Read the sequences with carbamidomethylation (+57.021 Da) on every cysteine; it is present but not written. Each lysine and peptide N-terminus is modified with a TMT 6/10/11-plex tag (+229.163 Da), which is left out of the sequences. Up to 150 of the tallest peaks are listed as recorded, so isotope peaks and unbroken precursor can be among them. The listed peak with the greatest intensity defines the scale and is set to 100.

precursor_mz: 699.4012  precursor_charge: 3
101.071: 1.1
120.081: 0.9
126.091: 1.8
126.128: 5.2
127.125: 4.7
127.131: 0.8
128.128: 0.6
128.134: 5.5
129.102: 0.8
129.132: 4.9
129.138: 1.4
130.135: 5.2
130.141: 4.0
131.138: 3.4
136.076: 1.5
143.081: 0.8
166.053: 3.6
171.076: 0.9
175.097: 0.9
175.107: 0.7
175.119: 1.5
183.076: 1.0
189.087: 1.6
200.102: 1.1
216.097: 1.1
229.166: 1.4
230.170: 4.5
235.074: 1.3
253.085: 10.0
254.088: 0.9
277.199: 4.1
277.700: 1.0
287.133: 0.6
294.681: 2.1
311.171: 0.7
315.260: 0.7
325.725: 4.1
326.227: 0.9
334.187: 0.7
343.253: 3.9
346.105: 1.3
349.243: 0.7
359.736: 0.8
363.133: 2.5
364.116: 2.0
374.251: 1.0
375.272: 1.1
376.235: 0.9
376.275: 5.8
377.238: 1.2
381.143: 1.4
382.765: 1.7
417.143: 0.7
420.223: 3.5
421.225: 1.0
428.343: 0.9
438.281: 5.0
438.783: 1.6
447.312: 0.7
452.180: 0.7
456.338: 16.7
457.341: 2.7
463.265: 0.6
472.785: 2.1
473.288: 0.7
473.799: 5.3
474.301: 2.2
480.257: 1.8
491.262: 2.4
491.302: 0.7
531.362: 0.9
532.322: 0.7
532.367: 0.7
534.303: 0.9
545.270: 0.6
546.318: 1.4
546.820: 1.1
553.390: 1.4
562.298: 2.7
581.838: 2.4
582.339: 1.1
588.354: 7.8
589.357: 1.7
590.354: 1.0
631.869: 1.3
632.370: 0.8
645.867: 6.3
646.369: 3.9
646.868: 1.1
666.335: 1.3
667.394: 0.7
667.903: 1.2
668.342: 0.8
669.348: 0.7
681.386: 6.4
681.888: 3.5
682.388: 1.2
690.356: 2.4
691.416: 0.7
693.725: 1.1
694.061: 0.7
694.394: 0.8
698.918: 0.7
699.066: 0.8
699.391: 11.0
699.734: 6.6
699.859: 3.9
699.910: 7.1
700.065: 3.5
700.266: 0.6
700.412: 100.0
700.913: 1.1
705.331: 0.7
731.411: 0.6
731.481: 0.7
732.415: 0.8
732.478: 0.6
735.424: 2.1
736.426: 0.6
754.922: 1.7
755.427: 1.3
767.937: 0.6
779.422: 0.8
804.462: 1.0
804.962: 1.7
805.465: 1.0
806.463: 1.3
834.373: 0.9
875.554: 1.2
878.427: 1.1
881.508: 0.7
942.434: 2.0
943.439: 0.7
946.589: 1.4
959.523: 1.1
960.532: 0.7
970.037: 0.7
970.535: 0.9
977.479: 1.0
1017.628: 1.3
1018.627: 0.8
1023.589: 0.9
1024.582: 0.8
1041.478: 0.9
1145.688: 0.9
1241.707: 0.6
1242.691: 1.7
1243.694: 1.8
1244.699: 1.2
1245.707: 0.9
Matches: {"KMPEFAQAFPDK": "high, 99%"}
PTMs: only the fixed ones | Elemental formula: C89[13C]12H157N18[15N]3O24S | Calculated monoisotopic mass: 2095.1745 Da | Precursor mass error: +3.5 ppm | Explained intensity: 26% | Observed mass: 2095.182 Da
Peak annotations: 101.071: imm Q, 120.081: imm F, 126.128: reporter, 127.125: reporter, 127.131: reporter, 128.128: reporter, 128.134: reporter, 129.132: reporter, 129.138: reporter, 130.135: reporter, 130.141: reporter, 131.138: reporter, 230.170: tag ion, 294.681: y3²⁺, 359.736: b2²⁺, 376.275: y1, 472.785: b4²⁺, 473.288: b4²⁺ 13C, 491.302: y2, 546.318: b5²⁺, 546.820: b5²⁺ 13C, 581.838: b6²⁺, 582.339: b6²⁺ 13C, 588.354: y3, 589.357: y3 13C, 645.867: b7²⁺, 646.369: b7²⁺ 13C, 646.868: b7²⁺ 13C2, 681.386: b8²⁺, 681.888: b8²⁺ 13C, 682.388: b8²⁺ 13C2, 693.725: precursor-NH3³⁺, 694.061: precursor-NH3³⁺ 13C, 694.394: precursor-NH3³⁺ 13C2, 735.424: y4, 736.426: y4 13C, 754.922: b9²⁺, 755.427: b9²⁺ 13C, 806.463: y5

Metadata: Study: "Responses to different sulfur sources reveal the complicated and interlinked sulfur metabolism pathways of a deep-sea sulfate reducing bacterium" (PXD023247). Species sampled: Oceanidesulfovibrio marinus. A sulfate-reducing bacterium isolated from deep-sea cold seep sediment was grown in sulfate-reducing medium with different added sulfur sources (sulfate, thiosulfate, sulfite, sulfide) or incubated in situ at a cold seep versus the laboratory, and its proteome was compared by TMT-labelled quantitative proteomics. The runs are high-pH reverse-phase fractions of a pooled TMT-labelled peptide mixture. The proteins had been digested by trypsin. Mass spectrometer: Q Exactive Plus. Fragmentation method: HCD.